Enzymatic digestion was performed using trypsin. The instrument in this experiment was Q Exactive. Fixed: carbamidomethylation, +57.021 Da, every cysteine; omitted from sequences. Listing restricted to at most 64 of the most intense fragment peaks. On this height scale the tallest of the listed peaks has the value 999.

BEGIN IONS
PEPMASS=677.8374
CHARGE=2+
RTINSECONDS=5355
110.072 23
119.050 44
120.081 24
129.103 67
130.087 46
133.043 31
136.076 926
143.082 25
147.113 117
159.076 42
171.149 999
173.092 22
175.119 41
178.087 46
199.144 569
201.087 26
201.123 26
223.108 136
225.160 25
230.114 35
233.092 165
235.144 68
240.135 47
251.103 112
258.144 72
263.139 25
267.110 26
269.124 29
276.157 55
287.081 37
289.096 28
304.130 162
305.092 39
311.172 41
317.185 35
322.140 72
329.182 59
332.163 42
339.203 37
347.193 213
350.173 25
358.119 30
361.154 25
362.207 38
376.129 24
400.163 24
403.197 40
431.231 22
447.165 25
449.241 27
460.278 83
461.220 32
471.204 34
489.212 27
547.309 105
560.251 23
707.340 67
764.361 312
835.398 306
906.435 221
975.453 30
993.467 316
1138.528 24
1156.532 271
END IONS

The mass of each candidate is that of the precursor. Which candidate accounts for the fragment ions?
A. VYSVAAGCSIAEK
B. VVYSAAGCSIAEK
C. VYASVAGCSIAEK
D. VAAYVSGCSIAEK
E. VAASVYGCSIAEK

The answer is B. The number of matched b and y ions is 12 for A, 14 for B, 9 for C, 7 for D and 8 for E.

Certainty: 99%
Annotated peaks:
  147.11 y1
  276.16 y2
  347.19 y3
  460.28 y4
  547.31 y5
  707.34 y6
  764.36 y7
  835.40 y8
  906.44 y9
  993.47 y10
  1156.53 y11
  199.14 b2
  362.21 b3
  449.24 b4
  129.10 y1-18
  130.09 y1-17
  258.14 y2-18
  329.18 y3-18
  975.45 y10-18
  1138.53 y11-18
  431.23 b4-18
  171.15 a2
  143.08 internal-AA
  159.08 internal-SA
  173.09 internal-AE-28
  201.09 internal-AE
  201.12 internal-SI
  223.11 internal-YS-28
  230.11 internal-SAA
  233.09 internal-YS-18
  235.14 internal-VY-28
  251.10 internal-YS
  263.14 internal-VY
  287.08 internal-GCS-18
  289.10 internal-AGC
  304.13 internal-YSA-18
  305.09 internal-GCS
  322.14 internal-YSA
  332.16 internal-VYS-18
  350.17 internal-VYS
  361.15 internal-CSI
  376.13 internal-AGCS
  133.04 C(cam) immonium
  136.08 Y immonium